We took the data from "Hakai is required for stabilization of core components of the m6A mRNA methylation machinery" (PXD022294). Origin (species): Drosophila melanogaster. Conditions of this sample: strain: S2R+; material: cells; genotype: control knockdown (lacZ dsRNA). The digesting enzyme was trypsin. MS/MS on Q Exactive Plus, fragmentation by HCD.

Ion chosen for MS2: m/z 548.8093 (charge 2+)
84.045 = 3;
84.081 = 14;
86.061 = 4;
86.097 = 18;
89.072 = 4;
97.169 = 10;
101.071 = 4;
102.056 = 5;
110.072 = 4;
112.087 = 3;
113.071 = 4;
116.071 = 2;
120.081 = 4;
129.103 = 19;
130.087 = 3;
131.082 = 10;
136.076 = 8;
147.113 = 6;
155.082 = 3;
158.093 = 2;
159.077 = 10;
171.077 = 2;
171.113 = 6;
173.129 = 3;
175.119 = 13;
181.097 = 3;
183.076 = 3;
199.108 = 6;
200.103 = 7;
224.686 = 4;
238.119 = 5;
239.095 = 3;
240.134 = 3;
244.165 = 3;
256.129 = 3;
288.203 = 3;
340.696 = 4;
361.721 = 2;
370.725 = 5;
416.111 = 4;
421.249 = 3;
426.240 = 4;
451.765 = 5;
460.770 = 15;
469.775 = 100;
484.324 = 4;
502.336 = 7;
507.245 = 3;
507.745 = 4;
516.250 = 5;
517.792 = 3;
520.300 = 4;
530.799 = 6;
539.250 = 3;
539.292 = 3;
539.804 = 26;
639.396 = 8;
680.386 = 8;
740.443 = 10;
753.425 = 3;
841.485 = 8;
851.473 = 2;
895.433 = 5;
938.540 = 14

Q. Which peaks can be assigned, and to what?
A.
* 175.119 = y1
* 288.203 = y2
* 502.336 = y4
* 639.396 = y5
* 740.443 = y6
* 370.725 = y6++
* 841.485 = y7
* 421.249 = y7++
* 938.540 = y8
* 469.775 = y8++
* 520.300 = y9++
* 159.077 = b2
* 256.129 = b3
* 158.093 = y1-NH3
* 484.324 = y4-H2O
* 361.721 = y6-H2O++
* 460.770 = y8-H2O++
* 238.119 = b3-H2O
* 131.082 = a2
* 539.804 = parent-H2O++
* 171.113 = internal TP-CO
* 181.097 = internal TP-H2O
* 199.108 = internal TP
* 86.097 = immonium L/I
* 110.072 = immonium H
* 112.087 = immonium R-NH3

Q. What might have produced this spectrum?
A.
- GTPTTHTLLR	99%

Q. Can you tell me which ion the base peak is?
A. It is y8++ at m/z 469.775: the last 8 residues (PTTHTLLR), charge 2+.